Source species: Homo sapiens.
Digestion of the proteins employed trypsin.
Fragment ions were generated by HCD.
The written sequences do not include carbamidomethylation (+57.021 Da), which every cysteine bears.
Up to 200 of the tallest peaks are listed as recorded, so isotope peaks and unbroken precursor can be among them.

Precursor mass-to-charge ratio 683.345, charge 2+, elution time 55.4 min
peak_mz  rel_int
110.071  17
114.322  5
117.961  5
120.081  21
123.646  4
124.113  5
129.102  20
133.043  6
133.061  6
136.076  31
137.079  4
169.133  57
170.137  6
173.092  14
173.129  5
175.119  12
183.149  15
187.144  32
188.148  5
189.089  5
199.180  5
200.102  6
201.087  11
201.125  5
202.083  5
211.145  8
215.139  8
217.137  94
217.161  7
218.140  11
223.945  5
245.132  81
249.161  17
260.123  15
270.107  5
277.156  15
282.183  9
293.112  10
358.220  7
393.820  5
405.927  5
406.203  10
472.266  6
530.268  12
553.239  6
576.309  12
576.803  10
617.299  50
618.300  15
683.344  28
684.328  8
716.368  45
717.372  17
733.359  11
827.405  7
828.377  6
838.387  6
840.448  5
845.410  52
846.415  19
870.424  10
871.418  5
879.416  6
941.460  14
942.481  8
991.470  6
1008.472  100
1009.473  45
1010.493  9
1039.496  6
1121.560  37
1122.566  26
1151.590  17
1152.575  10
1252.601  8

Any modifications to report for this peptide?
Negative.

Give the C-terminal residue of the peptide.
Glycine, i.e. G.

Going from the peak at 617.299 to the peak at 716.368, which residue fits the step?
Delta = 99.069; match: valine (V) (residue mass 99.068).

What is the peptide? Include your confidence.
  LMIYEVSNRPSG - 0.99

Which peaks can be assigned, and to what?
Y immonium: 136.076
Y immonium M+1: 137.079
int(SN): 202.083
a2+: 217.137
a2+ M+1: 218.140
b2+: 245.132
int(IY-CO): 249.161
y3+: 260.123
int(IY): 277.156
int(YE): 293.112
b3+: 358.220
y5+: 530.268
y6+: 617.299
y6+ M+1: 618.300
parent++: 683.344
y7+: 716.368
y7+ M+1: 717.372
y8-H2O+: 827.405
y8-NH3+: 828.377
y8+: 845.410
y8+ M+1: 846.415
y9+: 1008.472
y9+ M+1: 1009.473
y10+: 1121.560
y10+ M+1: 1122.566
y11+: 1252.601

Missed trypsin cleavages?
Count: 0.

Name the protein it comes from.
Immunoglobulin lambda variable 2-14 (IGLV2-14, P01704), residues 67 to 78 (not unique: other genes encoding it, 1).

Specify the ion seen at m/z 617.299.
m/z: 617.299 | Ion: y6+ | Description: the last 6 residues (SNRPSG), charge 1+

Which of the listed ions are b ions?
b2 and b3.